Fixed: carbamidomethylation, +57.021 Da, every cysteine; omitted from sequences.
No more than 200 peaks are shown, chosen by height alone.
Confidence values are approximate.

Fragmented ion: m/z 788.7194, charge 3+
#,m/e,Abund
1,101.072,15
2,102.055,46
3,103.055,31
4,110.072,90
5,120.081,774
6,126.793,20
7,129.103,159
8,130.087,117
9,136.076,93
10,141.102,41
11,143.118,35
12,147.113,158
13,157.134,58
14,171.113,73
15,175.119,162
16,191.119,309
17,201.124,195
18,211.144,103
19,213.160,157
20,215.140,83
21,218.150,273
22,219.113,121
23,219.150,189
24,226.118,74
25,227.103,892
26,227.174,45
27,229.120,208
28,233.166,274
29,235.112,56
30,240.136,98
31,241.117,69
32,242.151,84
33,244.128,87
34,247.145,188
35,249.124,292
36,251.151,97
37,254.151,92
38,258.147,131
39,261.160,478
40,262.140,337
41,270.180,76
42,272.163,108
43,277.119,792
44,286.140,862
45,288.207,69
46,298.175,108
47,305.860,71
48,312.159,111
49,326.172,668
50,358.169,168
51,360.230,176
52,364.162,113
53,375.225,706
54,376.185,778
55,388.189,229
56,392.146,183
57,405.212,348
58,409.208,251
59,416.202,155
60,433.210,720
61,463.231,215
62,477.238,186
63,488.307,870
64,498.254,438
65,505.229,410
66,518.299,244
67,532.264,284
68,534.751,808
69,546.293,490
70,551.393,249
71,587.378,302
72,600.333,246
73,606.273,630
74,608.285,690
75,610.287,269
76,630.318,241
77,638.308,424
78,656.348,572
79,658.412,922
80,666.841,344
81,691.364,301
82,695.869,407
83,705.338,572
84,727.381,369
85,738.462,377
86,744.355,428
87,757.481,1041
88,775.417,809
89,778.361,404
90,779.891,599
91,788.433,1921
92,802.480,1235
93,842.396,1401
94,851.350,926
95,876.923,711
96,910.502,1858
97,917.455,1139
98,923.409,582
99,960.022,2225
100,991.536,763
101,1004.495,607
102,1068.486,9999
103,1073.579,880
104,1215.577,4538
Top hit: GDLFIVFEVEFPEHVSDADAK
Posterior probability: 0.99
Formula: C109H158N24O35; Error: +1.8 ppm; Matched intensity: 50%; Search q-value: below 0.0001; Protein: DnaJ domain-containing protein (BN1205_095340, A0A125YKU7); Species: Toxoplasma gondii; Residues the ladder does not order: G1-L3, V6-E10, P12-E13, S16-D19
Peak assignments:
147.11 → y1+ +K
218.15 → y2+ +A
606.27 → y6+
705.34 → y7+ +V
842.40 → y8+ +H
1068.49 → y10+ +PE
534.75 → y10++
1215.58 → y11+ +F
608.29 → y11++
286.14 → b3+ +GDL
433.21 → b4+ +F
546.29 → b5+ +I
129.10 → y1-H2O+
130.09 → y1-NH3+
201.12 → y2-NH3+
258.15 → a3+
405.21 → a4+
518.30 → a5+
213.16 → internal-IV
219.15 → internal-VF-CO
227.10 → internal-PE
229.12 → internal-DL
233.17 → internal-LF-CO
247.15 → internal-VF
249.12 → internal-FE-CO
261.16 → internal-LF
277.12 → internal-FE
360.23 → internal-FIV
364.16 → internal-PEH
376.19 → internal-DLF
463.23 → internal-PEHV
505.23 → internal-FEVE
102.06 → imm(E)
110.07 → imm(H)
120.08 → imm(F)

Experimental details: The study covers Homo sapiens and Toxoplasma gondii RH. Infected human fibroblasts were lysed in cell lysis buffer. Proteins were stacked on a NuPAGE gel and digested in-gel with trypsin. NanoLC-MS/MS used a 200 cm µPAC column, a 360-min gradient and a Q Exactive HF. Recorded for this sample: strain: RH AP2XII-1 mAID / AP2XI-2 mAID; material: infected human foreskin fibroblast cells; genotype: AP2XII-1 and AP2XI-2 conditional double knockdown (auxin-inducible degron); treatment: indole-3-acetic acid (AP2 depletion); time: 48 h; medium: DMEM with 10% fetal bovine serum. Digestion enzyme: trypsin. The instrument was Q Exactive HF.